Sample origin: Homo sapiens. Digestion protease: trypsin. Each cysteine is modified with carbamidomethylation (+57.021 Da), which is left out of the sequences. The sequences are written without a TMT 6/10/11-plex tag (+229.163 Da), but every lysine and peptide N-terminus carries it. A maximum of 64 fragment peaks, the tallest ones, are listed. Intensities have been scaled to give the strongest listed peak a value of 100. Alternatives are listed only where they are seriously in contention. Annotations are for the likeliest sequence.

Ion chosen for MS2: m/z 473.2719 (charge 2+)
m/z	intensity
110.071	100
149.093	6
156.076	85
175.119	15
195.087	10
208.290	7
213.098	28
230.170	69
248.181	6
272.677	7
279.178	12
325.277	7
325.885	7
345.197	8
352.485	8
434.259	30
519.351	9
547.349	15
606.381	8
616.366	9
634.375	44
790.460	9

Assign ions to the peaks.
  156.076 y(1)
  213.098 y(2)
  434.259 b(2)
  547.349 b(3)
  634.375 b(4)
  790.460 b(6)
  195.087 y(2)-H2O
  616.366 b(4)-H2O
  519.351 a(3)
  606.381 a(4)
  110.071 Imm-H
  230.170 tag ion

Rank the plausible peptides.
- FGLSVGH | confident, 99%

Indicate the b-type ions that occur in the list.
b2, b3, b4 and b6.

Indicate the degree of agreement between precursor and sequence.
Error in ppm: +1.0 (calculated m/z 473.2714).

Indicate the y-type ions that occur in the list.
y1 and y2.

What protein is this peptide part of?
NAD(P)H dehydrogenase [quinone] 1 (NQO1, P15559), residues 252 to 258.